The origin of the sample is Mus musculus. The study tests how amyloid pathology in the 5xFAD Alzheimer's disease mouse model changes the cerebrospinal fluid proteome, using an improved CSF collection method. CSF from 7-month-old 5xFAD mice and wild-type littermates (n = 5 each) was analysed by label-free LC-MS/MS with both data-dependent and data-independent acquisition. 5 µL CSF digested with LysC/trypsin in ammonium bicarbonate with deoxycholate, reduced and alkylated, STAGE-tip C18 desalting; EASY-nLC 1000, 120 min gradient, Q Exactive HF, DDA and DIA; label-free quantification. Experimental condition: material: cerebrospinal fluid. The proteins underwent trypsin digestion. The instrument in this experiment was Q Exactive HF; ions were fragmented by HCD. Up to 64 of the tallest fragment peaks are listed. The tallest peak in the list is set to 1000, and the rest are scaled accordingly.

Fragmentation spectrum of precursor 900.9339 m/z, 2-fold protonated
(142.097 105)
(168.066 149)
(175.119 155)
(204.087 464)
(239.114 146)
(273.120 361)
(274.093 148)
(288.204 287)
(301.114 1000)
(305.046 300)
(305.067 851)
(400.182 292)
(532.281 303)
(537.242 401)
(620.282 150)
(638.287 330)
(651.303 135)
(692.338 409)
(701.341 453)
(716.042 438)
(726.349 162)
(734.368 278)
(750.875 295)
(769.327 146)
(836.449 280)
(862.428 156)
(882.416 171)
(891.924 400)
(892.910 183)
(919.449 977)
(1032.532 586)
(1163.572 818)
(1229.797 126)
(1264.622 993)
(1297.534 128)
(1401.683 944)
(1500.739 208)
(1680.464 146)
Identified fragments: 175.119 = y1 +R; 288.204 = y2 +I; 734.368 = y6; 862.428 = y7 +Q; 919.449 = y8 +G; 1032.532 = y9 +L; 1163.572 = y10 +M; 1264.622 = y11 +T; 1401.683 = y12 +H; 701.341 = y12^2; 1500.739 = y13 +V; 750.875 = y13^2; 301.114 = b2 +(+57.02)-NE; 400.182 = b3 +V; 537.242 = b4 +H; 638.287 = b5 +T; 769.327 = b6 +M; 882.416 = b7 +L; 692.338 = y12-H2O^2; 620.282 = b5-H2O; 273.120 = a2; 891.924 = precursor-H2O^2; 239.114 = HT internal
Best hit: (+57.02)-NEVHTMLGQSTEEIR, 0.65 or NE(+57.02)VHTMLGQSTEEIR, 0.05
The doubt is over which residue is modified.
Precursor neutral mass: 1799.853 Da